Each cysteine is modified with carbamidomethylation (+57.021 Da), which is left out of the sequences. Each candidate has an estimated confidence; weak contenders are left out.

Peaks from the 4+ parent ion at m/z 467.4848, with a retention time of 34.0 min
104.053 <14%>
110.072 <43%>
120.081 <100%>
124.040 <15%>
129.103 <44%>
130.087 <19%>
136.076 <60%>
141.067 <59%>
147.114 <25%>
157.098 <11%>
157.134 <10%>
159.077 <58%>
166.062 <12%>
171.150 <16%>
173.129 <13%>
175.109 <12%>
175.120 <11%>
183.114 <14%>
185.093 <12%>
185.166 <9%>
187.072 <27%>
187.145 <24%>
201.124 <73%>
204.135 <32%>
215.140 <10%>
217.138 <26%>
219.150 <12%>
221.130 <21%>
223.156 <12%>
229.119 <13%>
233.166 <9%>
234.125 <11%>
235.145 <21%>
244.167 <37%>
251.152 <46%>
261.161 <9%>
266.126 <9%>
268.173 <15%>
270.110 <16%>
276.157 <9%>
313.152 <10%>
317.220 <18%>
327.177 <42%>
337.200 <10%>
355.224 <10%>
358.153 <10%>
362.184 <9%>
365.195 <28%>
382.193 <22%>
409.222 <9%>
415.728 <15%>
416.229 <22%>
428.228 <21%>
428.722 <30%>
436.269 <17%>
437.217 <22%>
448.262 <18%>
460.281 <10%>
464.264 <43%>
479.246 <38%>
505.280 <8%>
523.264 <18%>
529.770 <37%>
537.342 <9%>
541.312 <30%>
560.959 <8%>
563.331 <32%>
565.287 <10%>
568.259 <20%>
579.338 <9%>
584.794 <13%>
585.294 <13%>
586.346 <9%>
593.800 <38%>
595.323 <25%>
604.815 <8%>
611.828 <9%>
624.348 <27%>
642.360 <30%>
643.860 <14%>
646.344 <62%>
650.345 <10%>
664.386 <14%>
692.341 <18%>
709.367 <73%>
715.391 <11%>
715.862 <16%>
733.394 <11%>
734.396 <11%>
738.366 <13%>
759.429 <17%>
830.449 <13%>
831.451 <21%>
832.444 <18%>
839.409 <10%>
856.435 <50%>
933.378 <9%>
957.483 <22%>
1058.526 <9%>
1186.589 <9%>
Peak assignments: 104.053 -> immonium M, 110.072 -> immonium H, 120.081 -> immonium F, 129.103 -> y1-H2O, 130.087 -> y1-NH3, 136.076 -> immonium Y, 147.114 -> y1, 159.077 -> a2, 187.072 -> b2, 382.193 -> internal LHM, 409.222 -> a4, 428.722 -> y6^2+, 437.217 -> b4, 479.246 -> y7^2+, 523.264 -> y13^3+, 529.770 -> y8^2+, 560.959 -> y14^3+, 565.287 -> y9^2+, 568.259 -> b5, 584.794 -> y10-H2O^2+, 585.294 -> y10-H2O^2+ isotope, 593.800 -> y10^2+, 595.323 -> y4, 650.345 -> y11^2+, 692.341 -> y5-NH3, 709.367 -> y5, 715.862 -> y12^2+, 738.366 -> b7, 839.409 -> y6-NH3, 856.435 -> y6, 957.483 -> y7, 1058.526 -> y8, 1186.589 -> y10
Leading candidate: GELHMIGATTFNEYRK
Chance of being right: 0.99
Close rivals: nothing close
PTMs: none; Elemental formula: C82H127N23O25S; Intensity explained: 42%; Bonds covered: 12 of 15; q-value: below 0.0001
Apparently also in the isolation window: RVDGLTLGEAIEK [z=3] - 276.157 -> y2, 428.228 -> b4, 460.281 -> y4, 541.312 -> b5, 642.360 -> b6, 646.344 -> y6, 759.429 -> y7

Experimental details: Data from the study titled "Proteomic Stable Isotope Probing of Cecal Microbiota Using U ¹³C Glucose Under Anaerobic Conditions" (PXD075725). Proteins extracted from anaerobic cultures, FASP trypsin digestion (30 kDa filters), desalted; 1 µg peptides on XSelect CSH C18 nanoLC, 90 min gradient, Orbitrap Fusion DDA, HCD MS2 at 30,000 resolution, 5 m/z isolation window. Recorded for this sample: organism: mouse cecal microbiota; treatment: 100% U-13C glucose labelling; medium: deoxygenated M9 medium with 0.3 g/L sodium thioglycolate; setting: anaerobic incubation. The protease here was trypsin. MS instrument: Orbitrap Fusion Lumos | fragmentation: HCD.